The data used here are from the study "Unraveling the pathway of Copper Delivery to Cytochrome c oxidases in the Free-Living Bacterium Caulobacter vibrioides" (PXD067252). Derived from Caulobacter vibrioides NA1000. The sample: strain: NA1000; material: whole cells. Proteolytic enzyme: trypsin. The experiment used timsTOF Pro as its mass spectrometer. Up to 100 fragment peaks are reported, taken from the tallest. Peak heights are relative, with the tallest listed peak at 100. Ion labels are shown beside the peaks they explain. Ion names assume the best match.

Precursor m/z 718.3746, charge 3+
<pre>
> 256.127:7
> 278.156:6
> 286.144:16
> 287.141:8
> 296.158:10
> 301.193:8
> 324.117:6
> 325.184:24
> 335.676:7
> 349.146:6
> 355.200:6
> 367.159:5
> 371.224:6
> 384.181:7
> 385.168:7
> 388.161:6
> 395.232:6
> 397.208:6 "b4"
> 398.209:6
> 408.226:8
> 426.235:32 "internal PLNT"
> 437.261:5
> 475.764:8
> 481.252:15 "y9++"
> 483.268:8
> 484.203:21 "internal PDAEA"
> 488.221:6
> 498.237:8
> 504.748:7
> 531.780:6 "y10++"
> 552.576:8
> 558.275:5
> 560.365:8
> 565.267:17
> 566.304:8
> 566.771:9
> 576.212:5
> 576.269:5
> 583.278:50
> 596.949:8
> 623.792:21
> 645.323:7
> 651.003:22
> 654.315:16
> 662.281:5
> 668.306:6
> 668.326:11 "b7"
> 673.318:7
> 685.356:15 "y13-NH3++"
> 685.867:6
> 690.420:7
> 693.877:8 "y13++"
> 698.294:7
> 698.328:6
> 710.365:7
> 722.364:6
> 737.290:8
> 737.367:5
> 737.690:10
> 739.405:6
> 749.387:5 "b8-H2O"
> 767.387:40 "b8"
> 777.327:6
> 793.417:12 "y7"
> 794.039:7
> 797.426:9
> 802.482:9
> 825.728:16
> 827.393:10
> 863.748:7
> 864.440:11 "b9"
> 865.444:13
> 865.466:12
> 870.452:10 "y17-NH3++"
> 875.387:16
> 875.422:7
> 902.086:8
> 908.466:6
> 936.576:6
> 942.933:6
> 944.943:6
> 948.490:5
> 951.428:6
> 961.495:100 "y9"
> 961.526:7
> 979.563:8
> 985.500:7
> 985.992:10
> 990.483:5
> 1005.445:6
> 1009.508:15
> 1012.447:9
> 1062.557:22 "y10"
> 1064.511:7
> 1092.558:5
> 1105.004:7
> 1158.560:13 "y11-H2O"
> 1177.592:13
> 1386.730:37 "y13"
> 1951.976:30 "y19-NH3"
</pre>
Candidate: IAPDAEAVPLNTPADLEAFAK
ID confidence: 90%
Formula: C97H153N23O32; Monoisotopic mass: 2152.1052 Da; Share of listed intensity explained: 35%; Backbone bonds with an ion: 7 of 20; Source protein: Malonyl CoA-acyl carrier protein transacylase (CCNA_01746, A0A0H3C853); Location: 292-312; Taxon: Caulobacter vibrioides